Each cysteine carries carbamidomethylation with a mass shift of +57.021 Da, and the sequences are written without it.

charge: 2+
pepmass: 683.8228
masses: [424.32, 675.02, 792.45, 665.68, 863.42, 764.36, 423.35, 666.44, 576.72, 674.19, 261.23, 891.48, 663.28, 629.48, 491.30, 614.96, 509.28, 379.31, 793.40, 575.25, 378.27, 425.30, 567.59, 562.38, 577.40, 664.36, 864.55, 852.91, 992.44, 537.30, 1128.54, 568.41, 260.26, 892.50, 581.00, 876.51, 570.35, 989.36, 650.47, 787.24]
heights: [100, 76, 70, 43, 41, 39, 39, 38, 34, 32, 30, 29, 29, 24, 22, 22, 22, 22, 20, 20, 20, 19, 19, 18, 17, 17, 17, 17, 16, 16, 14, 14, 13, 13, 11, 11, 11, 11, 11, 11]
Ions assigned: precursor-H2O++ (675.02); y7 (792.45); y10++ (576.72); y8 (891.48); y6 (663.28); y4 (491.30); y7 isotope (793.40); b5 (575.25); y3 (378.27); y5 (562.38); y9 (992.44); y8 isotope (892.50); b8 (876.51); b9 (989.36)
Potential peptides:
1. VDCTVETALCAK	99%
PTMs: only the fixed ones
Chemical formula: C55H95N15O21S2
Precursor error: +3.1 ppm
Matched intensity: 37%

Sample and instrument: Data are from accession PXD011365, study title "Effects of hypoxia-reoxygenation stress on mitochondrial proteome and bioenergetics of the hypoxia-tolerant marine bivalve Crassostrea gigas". Organism: Magallana gigas. Experimental condition: material: gill mitochondria; extract: phosphoprotein-enriched mitochondrial proteins. The sample was digested using trypsin. Fragment tolerance: 0.5 m/z.